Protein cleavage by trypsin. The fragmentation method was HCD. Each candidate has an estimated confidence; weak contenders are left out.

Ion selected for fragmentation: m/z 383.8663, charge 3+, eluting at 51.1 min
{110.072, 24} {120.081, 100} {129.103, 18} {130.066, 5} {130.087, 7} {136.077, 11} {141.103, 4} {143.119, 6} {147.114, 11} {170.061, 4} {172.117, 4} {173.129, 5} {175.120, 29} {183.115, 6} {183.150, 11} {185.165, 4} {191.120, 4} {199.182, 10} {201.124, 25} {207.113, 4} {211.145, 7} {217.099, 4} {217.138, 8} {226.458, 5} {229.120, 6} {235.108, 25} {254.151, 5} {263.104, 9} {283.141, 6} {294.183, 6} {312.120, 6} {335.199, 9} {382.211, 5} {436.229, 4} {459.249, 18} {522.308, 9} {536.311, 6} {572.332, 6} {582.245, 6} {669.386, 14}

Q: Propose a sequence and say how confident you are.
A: FDFAPIFHR
ID confidence: confident, 99%
Lower-ranked matches: n/a

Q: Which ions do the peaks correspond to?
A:
- 110.072: imm. H
- 120.081: imm. F
- 175.120: y1
- 183.150: internal-PI-CO
- 211.145: internal-PI
- 235.108: a2
- 263.104: b2
- 335.199: y5²⁺
- 459.249: y3
- 572.332: y4
- 669.386: y5

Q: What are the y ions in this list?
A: y1, y3, y4 and y5.

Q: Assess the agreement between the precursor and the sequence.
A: Error in ppm: +0.3 (calculated m/z 383.8662).

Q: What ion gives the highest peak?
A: Ion: imm. F. m/z: 120.081. Corresponds to the immonium ion of phenylalanine.

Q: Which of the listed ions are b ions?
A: b2.